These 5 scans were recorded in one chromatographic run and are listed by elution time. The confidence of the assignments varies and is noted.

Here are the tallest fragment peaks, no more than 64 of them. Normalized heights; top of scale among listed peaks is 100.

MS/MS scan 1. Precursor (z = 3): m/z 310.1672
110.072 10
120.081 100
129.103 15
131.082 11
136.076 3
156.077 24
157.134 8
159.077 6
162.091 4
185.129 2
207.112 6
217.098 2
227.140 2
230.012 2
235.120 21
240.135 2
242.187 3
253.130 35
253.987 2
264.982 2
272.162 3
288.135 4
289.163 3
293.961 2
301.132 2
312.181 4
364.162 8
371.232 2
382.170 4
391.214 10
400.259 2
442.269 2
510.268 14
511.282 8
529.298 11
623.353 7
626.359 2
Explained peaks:
* 120.081 = imm F
* 253.130 = y2+
* 156.077 = y1+
* 235.120 = y2-H2O+
* 510.268 = y4+
* 131.082 = internal SA-CO
* 110.072 = imm H
* 391.214 = y7++
* 364.162 = y3-H2O+
* 157.134 = internal AI-CO
* 623.353 = y5+
* 207.112 = a2+
* 159.077 = internal SA
* 382.170 = y3+
* 288.135 = b3-H2O+
* 312.181 = y5++
* 242.187 = internal IK
* 272.162 = internal SAI
* 217.098 = b2-H2O+
* 442.269 = internal AIKE
* 400.259 = internal SAIK
* 185.129 = internal AI
* 371.232 = internal IKE
Peptide: FSAIKEPH
How sure: secure
Competing matches: n/a

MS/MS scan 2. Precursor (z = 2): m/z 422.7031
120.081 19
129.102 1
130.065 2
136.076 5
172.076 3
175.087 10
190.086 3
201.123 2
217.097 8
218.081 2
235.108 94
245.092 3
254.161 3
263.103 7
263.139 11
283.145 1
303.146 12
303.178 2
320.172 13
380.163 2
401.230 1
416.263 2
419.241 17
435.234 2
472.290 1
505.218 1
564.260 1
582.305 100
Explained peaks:
* 582.305 = y4+
* 235.108 = a2+
* 120.081 = imm F
* 419.241 = y3+
* 320.172 = internal YR
* 263.139 = y2+
* 263.103 = b2+
* 136.076 = imm Y
* 254.161 = internal RP
* 245.092 = b2-H2O+
* 283.145 = y4-NH3++
* 564.260 = b4-H2O+
* 401.230 = y3-H2O+
Peptide: DFYRPF
How sure: favoured
Competing matches: n/a

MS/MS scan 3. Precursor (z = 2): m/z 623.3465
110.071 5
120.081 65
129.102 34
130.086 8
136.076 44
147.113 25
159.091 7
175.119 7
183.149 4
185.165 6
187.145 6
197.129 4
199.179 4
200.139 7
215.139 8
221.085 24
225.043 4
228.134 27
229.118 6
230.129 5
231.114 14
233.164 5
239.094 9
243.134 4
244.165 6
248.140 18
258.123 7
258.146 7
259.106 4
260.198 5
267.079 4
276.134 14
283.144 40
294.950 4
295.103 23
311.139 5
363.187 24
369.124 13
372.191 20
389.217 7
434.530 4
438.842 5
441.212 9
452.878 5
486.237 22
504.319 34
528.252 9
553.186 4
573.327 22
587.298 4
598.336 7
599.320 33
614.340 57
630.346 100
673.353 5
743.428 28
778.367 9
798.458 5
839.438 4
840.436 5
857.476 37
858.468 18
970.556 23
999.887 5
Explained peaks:
* 630.346 = y6+
* 120.081 = imm F
* 614.340 = parent-H2O++
* 857.476 = y8+
* 129.102 = y1-H2O+
* 599.320 = b5-NH3+
* 743.428 = y7+
* 228.134 = internal LN
* 147.113 = y1+
* 363.187 = y3+
* 970.556 = y9+
* 486.237 = b4-NH3+
* 573.327 = y5+
* 372.191 = b3-NH3+
* 248.140 = a2+
* 276.134 = b2+
* 130.086 = y1-NH3+
* 200.139 = internal LN-CO
* 258.123 = b2-H2O+
* 598.336 = b5-H2O+
* 258.146 = y2-H2O+
* 389.217 = b3+
* 840.436 = y8-NH3+
* 259.106 = b2-NH3+
Peptide: QFLNLGPLSEK
How sure: secure
Competing matches: n/a

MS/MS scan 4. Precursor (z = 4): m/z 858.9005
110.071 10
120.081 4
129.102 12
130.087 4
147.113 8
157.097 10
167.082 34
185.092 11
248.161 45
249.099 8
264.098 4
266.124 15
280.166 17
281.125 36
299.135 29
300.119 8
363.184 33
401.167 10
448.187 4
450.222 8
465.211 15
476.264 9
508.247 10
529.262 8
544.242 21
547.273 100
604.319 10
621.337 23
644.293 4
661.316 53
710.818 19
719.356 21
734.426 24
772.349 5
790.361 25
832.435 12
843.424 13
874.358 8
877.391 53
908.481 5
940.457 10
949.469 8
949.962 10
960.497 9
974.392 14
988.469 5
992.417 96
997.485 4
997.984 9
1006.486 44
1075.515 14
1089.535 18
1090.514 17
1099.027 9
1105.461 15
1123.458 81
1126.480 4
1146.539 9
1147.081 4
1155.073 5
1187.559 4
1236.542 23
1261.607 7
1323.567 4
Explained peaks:
* 547.273 = y5+
* 992.417 = y9+
* 1123.458 = y10+
* 661.316 = y6+
* 877.391 = y8+
* 248.161 = y2+
* 1006.486 = b18++
* 281.125 = internal PSN-H2O
* 167.082 = internal SP-H2O
* 363.184 = y3+
* 299.135 = internal PSN
* 790.361 = y7+
* 734.426 = b6+
* 621.337 = b5+
* 1236.542 = y11+
* 544.242 = internal PSLMD
* 710.818 = y13++
* 1089.535 = b20-H2O++
* 266.124 = b2+
* 129.102 = y1-H2O+
* 185.092 = internal SP
* 110.071 = imm H
* 940.457 = b17-H2O++
* 157.097 = internal SP-CO
* 949.962 = b17++ 13C
* 508.247 = b4+
* 401.167 = internal PSDT
* 997.984 = b18-NH3++
* 300.119 = internal PSD
* 529.262 = y5-H2O+
* 147.113 = y1+
* 450.222 = y4+
* 249.099 = b2-NH3+
* 949.469 = b17++
* 1155.073 = b21++
* 772.349 = y7-H2O+
* 908.481 = b8+
* 644.293 = y6-NH3+
* 1323.567 = y12+
* 120.081 = imm F
* 997.485 = b18-H2O++
* 130.087 = y1-NH3+
Peptide: HQELLISSPFHYGGFPSNPSLMDSENPSDTK picked at isotope +1
How sure: probable
Competing matches: n/a

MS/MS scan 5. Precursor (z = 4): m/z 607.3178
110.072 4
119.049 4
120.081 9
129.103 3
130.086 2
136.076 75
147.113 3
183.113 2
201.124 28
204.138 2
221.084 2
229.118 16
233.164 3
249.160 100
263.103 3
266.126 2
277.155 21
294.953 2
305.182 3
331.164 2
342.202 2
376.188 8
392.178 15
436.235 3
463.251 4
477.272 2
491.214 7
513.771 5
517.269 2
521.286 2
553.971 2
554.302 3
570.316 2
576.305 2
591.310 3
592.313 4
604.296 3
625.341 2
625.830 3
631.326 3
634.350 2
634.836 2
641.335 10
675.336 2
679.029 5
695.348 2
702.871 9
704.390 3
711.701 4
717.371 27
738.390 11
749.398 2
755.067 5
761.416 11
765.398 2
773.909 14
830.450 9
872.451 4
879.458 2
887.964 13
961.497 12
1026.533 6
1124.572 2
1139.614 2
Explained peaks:
* 249.160 = a2+
* 136.076 = imm Y
* 201.124 = y2-NH3+
* 717.371 = y20+++
* 277.155 = b2+
* 229.118 = internal LD
* 392.178 = b3+
* 773.909 = y15++
* 887.964 = y17++
* 961.497 = y18++
* 761.416 = y8+
* 738.390 = y14++
* 641.335 = y18+++
* 702.871 = y13++
* 120.081 = imm F
* 830.450 = y16++
* 376.188 = internal DLF
* 491.214 = internal DLFD
* 1026.533 = y10+
* 755.067 = y21+++
* 513.771 = y10++
* 110.072 = imm H
* 463.251 = y5+
* 592.313 = y17+++
* 872.451 = y9-NH3+
* 263.103 = internal FD
* 129.103 = y1-H2O+
* 554.302 = y16+++ 13C
* 591.310 = y6+
* 147.113 = y1+
* 625.830 = y12-NH3++
* 436.235 = y9-H2O++
* 305.182 = y3+
* 704.390 = y7+
* 553.971 = y16+++
* 342.202 = internal LDL
* 1139.614 = y11+
* 879.458 = y17-NH3++
* 130.086 = y1-NH3+
* 765.398 = y15-NH3++
* 266.126 = internal HQ
* 625.341 = y12-H2O++
* 570.316 = y11++
Peptide: YLDLFDLAAHQIHQGLQASSAK
How sure: secure
Competing matches: n/a

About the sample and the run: The biological source of the sample is Homo sapiens. Fragmentation | HCD.